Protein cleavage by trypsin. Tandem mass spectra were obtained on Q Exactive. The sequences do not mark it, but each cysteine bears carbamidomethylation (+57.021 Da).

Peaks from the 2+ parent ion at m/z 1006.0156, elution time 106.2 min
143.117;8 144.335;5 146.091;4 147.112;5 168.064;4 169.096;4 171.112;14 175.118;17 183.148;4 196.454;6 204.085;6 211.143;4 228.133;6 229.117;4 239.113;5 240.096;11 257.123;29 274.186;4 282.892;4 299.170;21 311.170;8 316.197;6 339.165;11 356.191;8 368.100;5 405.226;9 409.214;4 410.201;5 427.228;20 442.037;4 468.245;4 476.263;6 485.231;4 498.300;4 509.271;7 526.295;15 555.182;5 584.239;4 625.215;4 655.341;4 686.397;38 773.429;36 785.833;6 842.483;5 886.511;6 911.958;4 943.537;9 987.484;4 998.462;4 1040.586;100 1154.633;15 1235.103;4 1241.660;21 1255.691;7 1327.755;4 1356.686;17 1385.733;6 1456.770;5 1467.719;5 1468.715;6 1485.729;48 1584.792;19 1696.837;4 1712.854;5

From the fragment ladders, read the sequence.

Precursor record: m/z 1006.0156 | charge 2+ | neutral mass 2010.017 Da.

y ladder from the C-terminus, baseline water + proton = 19.018:
y1 175.118: +156.100 = R
y2 274.186: +99.068 = V
y3 405.226: +131.040 = M
y4 476.263: +71.037 = A
y6 686.397: +210.134 = a gap that could be L/I + P
y7 773.429: +87.032 = S
y8 886.511: +113.082 = L/I
y9 943.537: +57.026 = G
y10 1040.586: +97.049 = P
y11 1154.633: +114.047 = N
y12 1241.660: +87.027 = S
y13 1356.686: +115.026 = D
y14 1485.729: +129.043 = E
y15 1584.792: +99.063 = V
y16 1712.854: +128.062 = Q
Between the last y ion and the whole peptide (MH+): 298.17 = residues left unassigned

Take a proton (1.007) as the start and read the b series from the N-terminus:
b2 171.112: +170.105 = a gap that could be A + V, or G + L/I
b3 299.170: +128.058 = Q
b4 427.228: +128.058 = Q
b5 526.295: +99.067 = V
b6 655.341: +129.046 = E

From these steps alone: {170.105}QQVEDSNPGLS{210.134}AMVR. L stands for leucine or isoleucine, which have the same mass.

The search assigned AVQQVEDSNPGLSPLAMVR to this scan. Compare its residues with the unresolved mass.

Gap 170.105 -> AV (170.106)
Gap 210.134 -> PL (210.137)
Peptide mass: 2010.020 Da (calculated).

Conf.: 99%
What each peak is:
175.118: y1
274.186: y2
405.226: y3
476.263: y4
686.397: y6
773.429: y7
886.511: y8
943.537: y9
1040.586: y10
1154.633: y11
1241.660: y12
1356.686: y13
1485.729: y14
1584.792: y15
1712.854: y16
171.112: b2
299.170: b3
427.228: b4
526.295: b5
655.341: b6
1467.719: y14-H2O
911.958: y17-H2O++
409.214: b4-H2O
410.201: b4-NH3
509.271: b5-NH3
143.117: a2
498.300: a5
183.148: internal PL-CO
211.143: internal PL
228.133: internal VQ
229.117: internal VE
257.123: internal QQ
356.191: internal VQQ
485.231: internal QQVE
1468.715: y14-H2O 13C